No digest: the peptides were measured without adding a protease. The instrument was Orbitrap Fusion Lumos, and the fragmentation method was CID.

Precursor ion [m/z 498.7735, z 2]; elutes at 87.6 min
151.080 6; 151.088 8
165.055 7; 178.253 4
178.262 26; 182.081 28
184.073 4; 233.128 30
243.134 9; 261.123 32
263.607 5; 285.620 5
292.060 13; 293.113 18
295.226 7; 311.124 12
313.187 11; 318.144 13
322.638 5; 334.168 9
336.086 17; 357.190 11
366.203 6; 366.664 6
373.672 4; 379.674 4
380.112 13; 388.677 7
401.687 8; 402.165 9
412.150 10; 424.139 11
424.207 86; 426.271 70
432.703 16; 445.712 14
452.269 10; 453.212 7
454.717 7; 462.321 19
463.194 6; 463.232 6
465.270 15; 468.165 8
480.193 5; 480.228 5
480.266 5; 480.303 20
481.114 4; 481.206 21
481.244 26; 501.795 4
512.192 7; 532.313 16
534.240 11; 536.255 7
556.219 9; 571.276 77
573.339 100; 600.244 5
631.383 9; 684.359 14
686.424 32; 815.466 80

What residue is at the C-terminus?
Tyrosine, Y.

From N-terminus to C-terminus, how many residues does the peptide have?
Residue count: 9.

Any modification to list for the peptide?
No modifications to list.

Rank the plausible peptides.
ALGALFLEY
Reliability: secure
Not ruled out: none in contention

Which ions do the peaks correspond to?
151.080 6 unassigned; 151.088 8 unassigned
165.055 7 unassigned; 178.253 4 unassigned
178.262 26 unassigned; 182.081 28 y1
184.073 4 unassigned; 233.128 30 unassigned
243.134 9 internal LE; 261.123 32 unassigned
263.607 5 unassigned; 285.620 5 unassigned
292.060 13 unassigned; 293.113 18 y2-18
295.226 7 unassigned; 311.124 12 y2
313.187 11 b4; 318.144 13 unassigned
322.638 5 unassigned; 334.168 9 unassigned
336.086 17 unassigned; 357.190 11 unassigned
366.203 6 unassigned; 366.664 6 unassigned
373.672 4 unassigned; 379.674 4 unassigned
380.112 13 unassigned; 388.677 7 unassigned
401.687 8 unassigned; 402.165 9 unassigned
412.150 10 unassigned; 424.139 11 unassigned
424.207 86 y3; 426.271 70 b5
432.703 16 unassigned; 445.712 14 unassigned
452.269 10 unassigned; 453.212 7 unassigned
454.717 7 unassigned; 462.321 19 unassigned
463.194 6 unassigned; 463.232 6 unassigned
465.270 15 unassigned; 468.165 8 unassigned
480.193 5 unassigned; 480.228 5 unassigned
480.266 5 unassigned; 480.303 20 unassigned
481.114 4 unassigned; 481.206 21 unassigned
481.244 26 unassigned; 501.795 4 unassigned
512.192 7 unassigned; 532.313 16 unassigned
534.240 11 unassigned; 536.255 7 unassigned
556.219 9 unassigned; 571.276 77 y4
573.339 100 b6; 600.244 5 unassigned
631.383 9 unassigned; 684.359 14 y5
686.424 32 b7; 815.466 80 b8

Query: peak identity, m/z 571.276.
That peak, m/z 571.276, is y4: the last 4 residues (FLEY), charge 1+.

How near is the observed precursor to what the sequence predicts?
Compared with the calculated m/z (498.7737), the error amounts to -0.3 ppm.

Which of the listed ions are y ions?
y1, y2, y3, y4 and y5.

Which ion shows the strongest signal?
The peak at m/z 573.339 is assigned to b6, which represents the first 6 residues (ALGALF), charge 1+.